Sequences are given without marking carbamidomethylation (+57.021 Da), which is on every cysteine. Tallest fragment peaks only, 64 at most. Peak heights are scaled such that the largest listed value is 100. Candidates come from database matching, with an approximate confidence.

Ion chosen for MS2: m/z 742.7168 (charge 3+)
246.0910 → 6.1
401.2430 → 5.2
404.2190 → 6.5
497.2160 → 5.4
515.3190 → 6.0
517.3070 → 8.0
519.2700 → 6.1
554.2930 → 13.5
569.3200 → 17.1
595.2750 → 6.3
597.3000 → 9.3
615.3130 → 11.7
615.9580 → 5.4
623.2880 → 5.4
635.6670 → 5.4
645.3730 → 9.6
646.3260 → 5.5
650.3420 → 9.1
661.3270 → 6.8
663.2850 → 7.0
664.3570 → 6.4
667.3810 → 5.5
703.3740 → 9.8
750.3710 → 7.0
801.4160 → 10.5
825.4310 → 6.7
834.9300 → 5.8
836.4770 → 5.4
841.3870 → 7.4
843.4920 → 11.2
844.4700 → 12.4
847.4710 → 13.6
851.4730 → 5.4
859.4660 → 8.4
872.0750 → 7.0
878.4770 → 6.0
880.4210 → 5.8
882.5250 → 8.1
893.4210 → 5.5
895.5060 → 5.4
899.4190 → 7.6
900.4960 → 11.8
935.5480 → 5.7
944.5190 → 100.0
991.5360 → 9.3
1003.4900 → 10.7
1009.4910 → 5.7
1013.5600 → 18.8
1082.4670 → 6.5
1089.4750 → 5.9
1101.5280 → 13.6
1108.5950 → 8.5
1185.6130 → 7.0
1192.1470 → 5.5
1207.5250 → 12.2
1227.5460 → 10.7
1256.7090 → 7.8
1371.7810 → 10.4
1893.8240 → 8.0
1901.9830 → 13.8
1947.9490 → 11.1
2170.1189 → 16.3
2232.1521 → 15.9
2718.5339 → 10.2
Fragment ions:
404.2190	y3
517.3070	y4
645.3730	y5
900.4960	y8
1013.5600	y9
246.0910	b2
623.2880	b5
1256.7090	y11-17
663.2850	b6-17
1082.4670	b9-18
Possible sequences:
* NMYLTGLCFLLGPTQLTQR - strong, 90%
Chemical formula: C99H160N26O28S2; Calculated mass: 2225.1337 Da; Error: -2.3 ppm; Share of listed intensity explained: 14%; Cleavages seen: 7 of 18; Source protein: Integrin alpha-X (ITGAX, P20702); Residues: 119-137; Order taken from the database: N1-M2, Y3-T5, G6-L10, G12-T14, T17-R19

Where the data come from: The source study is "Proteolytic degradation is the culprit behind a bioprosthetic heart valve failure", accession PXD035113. In terms of species, the sample is from Homo sapiens. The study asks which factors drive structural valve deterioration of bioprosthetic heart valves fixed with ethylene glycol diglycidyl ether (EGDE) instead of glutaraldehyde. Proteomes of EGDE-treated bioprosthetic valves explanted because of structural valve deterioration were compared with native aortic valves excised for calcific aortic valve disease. Proteins were proteolysed with trypsin. Instrument of acquisition: maXis.